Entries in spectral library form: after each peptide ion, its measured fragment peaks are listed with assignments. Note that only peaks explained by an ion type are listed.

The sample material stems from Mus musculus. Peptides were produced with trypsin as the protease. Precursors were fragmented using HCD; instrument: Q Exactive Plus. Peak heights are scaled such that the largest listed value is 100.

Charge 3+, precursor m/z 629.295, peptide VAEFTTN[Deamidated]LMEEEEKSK
130.086, 34 (y1-NH3)
143.118, 87 (a2)
147.113, 41 (y1)
171.113, 100 (b2)
234.145, 22 (y2)
300.156, 26 (b3)
362.241, 19 (y3)
720.338, 22 (y12^2)
749.367, 32 (y6)
878.410, 44 (y7)
1009.451, 74 (y8)
1122.534, 30 (y9)
1237.559, 42 (y10)
1439.650, 20 (y12)
Reliability: 99%